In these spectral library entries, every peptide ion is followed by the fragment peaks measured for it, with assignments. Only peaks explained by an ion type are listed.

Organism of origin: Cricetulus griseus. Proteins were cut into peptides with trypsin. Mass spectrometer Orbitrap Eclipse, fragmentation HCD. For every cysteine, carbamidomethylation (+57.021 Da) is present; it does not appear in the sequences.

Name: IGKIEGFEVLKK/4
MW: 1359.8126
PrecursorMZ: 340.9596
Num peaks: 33
147.112 38 y1
177.102 20 internal-GF-CO
186.124 53 internal-GK
194.650 4 y3(2+)
201.123 5 internal-EV-CO
205.098 10 internal-GF
215.139 28 internal-IE-CO
229.118 6 internal-EV
242.186 27 internal-KI
243.133 20 internal-IE
244.184 21 y4(2+)
257.197 11 y2-H2O
275.207 40 y2
277.119 7 internal-FE
281.196 9 b3-H2O
299.207 15 b3
299.700 25 y5-H2O(2+)
334.139 5 internal-EGF
382.239 8 y6(2+)
388.292 55 y3
410.751 22 y7(2+)
416.583 100 y11(3+)
428.252 12 internal-GKIE
447.221 5 internal-IEGF
466.264 31 y8-H2O(2+)
475.271 16 y8(2+)
487.361 54 y4
531.811 43 y9(2+)
598.389 20 y5-H2O
616.400 39 y5
763.465 6 y6
820.491 36 y7
949.537 24 y8
Confidence in the match: 99%